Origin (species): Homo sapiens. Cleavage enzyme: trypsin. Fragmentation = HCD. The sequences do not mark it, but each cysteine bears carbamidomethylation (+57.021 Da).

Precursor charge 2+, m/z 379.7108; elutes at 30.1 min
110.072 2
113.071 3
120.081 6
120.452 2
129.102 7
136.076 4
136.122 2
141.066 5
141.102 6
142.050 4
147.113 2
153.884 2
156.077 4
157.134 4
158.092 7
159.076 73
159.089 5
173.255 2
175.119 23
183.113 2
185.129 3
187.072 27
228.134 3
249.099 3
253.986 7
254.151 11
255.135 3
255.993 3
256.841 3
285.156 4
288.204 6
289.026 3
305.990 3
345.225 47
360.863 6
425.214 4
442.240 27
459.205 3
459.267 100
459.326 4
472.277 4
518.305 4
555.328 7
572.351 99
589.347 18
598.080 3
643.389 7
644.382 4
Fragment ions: y1 +R 175.119, y2 +I 288.204, y3 +G 345.225, y4 +N 459.267, y5 +L 572.351, y6 +A 643.389, b2 +N[+0.9840]A 187.072, y1-NH3 158.092, y4-NH3 442.240, y5-NH3 555.328, a2 159.076, internal-AL-CO 157.134, internal-AL 185.129, internal-LN 228.134, internal-LNG 285.156
Shortlist:
  N[+0.9840]ALNGIR - firm
Elemental formula: C31H55N11O11 | Explained intensity: 75% | Order not shown by the fragments: none